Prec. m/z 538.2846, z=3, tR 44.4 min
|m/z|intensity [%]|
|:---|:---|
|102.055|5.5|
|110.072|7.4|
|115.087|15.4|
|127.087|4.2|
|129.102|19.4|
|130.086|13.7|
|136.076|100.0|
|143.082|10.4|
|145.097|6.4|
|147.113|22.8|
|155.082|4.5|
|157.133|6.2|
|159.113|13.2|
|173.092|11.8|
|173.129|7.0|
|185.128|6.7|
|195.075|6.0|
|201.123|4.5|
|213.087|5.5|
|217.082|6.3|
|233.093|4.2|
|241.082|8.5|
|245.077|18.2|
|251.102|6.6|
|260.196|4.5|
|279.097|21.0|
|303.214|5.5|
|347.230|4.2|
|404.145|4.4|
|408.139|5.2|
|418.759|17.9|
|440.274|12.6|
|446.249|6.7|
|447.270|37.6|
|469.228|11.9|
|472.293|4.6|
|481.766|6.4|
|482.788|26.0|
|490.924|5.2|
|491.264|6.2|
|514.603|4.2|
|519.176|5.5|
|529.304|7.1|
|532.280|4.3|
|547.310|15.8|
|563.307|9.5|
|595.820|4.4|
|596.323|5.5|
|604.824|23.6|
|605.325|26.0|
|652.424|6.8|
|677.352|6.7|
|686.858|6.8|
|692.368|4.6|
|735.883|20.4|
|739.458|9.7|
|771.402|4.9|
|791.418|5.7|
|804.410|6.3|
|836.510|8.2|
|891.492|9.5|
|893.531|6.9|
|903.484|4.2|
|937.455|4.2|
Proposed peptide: AASHRALDDISESIK (0.99)
Formula: C67H113N21O25
Mass error: +6.4 ppm
Explained intensity: 26%
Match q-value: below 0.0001
Protein's organism: Mus musculus
Observed mass: 1611.832 Da
Annotation:
- 147.11: y1
- 735.88: y13++
- 129.10: y1-H2O
- 115.09: a2
- 130.09: y1-NH3
- 469.23: b9++
- 143.08: b2
- 563.31: y5
- 110.07: immonium H
- 804.41: b8-H2O
- 791.42: y7
- 102.06: immonium E
- 490.92: y13+++
- 771.40: y14++
- 692.37: y12++
- 260.20: y2
- 532.28: prec-H2O+++
- 514.60: y14+++
- 347.23: y3
- 937.46: b9

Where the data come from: The analysed material came from Mus musculus. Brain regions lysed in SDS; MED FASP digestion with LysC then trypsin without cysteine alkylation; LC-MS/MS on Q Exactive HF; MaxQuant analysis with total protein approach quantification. Conditions of this sample: strain: C57BL/10J; extract: SDS lysate, MED FASP LysC and trypsin digest. Digestion of the proteins employed trypsin. Acquisition details: instrument Q Exactive HF, fragmentation HCD.